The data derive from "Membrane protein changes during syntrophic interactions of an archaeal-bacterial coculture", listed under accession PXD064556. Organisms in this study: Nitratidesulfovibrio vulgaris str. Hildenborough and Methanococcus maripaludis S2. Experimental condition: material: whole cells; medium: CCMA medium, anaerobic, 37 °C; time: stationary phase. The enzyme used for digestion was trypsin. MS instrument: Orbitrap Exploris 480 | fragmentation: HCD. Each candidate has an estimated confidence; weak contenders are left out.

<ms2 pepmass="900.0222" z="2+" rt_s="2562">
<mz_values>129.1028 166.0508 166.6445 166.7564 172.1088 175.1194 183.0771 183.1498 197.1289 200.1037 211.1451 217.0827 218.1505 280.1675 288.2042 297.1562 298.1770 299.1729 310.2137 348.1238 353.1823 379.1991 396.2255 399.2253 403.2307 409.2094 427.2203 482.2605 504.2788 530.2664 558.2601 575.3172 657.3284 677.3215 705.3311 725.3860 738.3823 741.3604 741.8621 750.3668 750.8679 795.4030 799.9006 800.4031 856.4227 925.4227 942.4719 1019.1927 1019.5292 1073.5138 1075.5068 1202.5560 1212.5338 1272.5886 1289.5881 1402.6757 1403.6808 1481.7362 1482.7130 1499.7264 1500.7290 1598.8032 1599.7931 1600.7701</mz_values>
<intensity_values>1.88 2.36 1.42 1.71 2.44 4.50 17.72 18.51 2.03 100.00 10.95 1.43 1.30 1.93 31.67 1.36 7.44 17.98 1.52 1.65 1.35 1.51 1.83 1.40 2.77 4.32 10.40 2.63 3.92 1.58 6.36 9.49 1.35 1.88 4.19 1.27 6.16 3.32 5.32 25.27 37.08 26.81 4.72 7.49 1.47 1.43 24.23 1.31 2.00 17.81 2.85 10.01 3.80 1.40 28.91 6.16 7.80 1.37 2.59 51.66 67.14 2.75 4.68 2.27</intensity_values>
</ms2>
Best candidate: SAETLALLERLDGLVAK
Posterior probability: 60%
Alternatives: anything else (confidence 40%)
Measured neutral mass: 1798.030 Da
Peak labels: {"y2": 218.1505, "y1-H2O": 129.1028}
Likely co-fragmented peptide: AQVPLSEMFGYATDLR/2 at m/z 899.45, with y1 175.1194, b2 200.1037, y2 288.2042, b3 299.1729, b4 396.2255, y3 403.2307, y4 504.2788, y5 575.3172, b7 725.3860, y6 738.3823, y7 795.4030, b8 856.4227, y8 942.4719, y9 1073.5138, y10 1202.5560, y11 1289.5881, y12 1402.6757, y13 1499.7264